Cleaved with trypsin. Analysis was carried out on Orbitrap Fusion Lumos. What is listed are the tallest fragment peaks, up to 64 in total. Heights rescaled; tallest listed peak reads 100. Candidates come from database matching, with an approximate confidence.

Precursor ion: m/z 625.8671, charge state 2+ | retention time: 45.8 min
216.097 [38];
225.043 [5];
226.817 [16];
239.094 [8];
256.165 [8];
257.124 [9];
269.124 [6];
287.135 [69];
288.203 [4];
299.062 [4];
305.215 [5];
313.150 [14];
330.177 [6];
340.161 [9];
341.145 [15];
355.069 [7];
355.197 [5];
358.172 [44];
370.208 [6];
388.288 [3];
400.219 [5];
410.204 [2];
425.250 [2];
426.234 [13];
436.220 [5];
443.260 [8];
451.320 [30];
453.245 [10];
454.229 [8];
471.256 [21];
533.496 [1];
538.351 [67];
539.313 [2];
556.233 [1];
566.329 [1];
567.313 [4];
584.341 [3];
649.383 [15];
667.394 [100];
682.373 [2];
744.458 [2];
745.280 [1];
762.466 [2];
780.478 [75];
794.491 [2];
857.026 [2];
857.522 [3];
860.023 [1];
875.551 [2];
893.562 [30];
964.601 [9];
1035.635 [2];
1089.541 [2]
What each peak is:
451.32  y_1
538.35  y_2
667.39  y_3
780.48  y_4
893.56  y_5
964.60  y_6
1035.64  y_7
216.10  b_2
287.14  b_3
358.17  b_4
471.26  b_5
584.34  b_6
649.38  y_3-H2O
762.47  y_4-H2O
875.55  y_5-H2O
269.12  b_3-H2O
340.16  b_4-H2O
341.15  b_4-NH3
453.25  b_5-H2O
454.23  b_5-NH3
566.33  b_6-H2O
567.31  b_6-NH3
330.18  a_4
443.26  a_5
256.17  internal AAL
257.12  internal NAA
370.21  internal NAAL
305.22  whole tag
Assignment: TNAALIESK(tmtpro)
ID confidence: 99%
Modifications: a TMTpro tag on K9 | Chemical formula: C48[13C]7H96N12[15N]2O18 | Calculated mass: 1249.7203 Da | Bond coverage: 7 of 8 | Species: Bdellovibrio bacteriovorus | Neutral mass: 1249.720 Da